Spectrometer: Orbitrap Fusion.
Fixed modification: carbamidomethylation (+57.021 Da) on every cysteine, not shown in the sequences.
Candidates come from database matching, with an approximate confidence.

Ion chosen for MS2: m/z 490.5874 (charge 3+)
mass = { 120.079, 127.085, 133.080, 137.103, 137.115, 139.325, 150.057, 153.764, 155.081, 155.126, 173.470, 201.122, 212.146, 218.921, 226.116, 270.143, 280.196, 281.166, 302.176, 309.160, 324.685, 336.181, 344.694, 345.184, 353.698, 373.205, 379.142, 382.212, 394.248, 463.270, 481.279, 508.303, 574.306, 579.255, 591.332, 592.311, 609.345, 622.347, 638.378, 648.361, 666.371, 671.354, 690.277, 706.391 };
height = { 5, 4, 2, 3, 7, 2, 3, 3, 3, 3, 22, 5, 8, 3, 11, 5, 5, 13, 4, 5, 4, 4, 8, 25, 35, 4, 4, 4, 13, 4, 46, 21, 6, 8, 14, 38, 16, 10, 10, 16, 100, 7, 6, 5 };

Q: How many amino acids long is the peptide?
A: Residue count: 13.

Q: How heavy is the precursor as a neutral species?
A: The calculation (m/z − 1.00728) × 3 returns 1468.740 Da.

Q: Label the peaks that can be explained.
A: 127.09 [int. GP-CO], 137.12 [y1-H2O], 155.08 [int. GP], 155.13 [y1], 201.12 [int. SL], 212.15 [y2], 226.12 [int. PQ], 280.20 [b2], 281.17 [y3-H3PO4], 324.69 [b6-H2O^2+], 353.70 [y7-H3PO4^2+], 373.21 [b7-H2O^2+], 379.14 [y3], 382.21 [b7^2+], 394.25 [y4-H3PO4], 481.28 [y5-H3PO4], 508.30 [b4], 579.26 [y5], 591.33 [b5-H2O], 609.35 [b5], 638.38 [a6], 648.36 [b6-H2O], 666.37 [b6], 690.28 [y6-NH3], 706.39 [y7-H3PO4]

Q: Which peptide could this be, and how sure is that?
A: LR[Label:13C(6)15N(4)]LDTGPQSLS[Phospho]GK[Label:13C(6)15N(2)], probability 99%

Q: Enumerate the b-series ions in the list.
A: b2, b4, b5, b6 and b7.

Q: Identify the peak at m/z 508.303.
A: Ion: b4. m/z: 508.303. Corresponds to the first 4 residues (LRLD), charge 1+.

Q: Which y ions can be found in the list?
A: y1, y2, y3 and y5.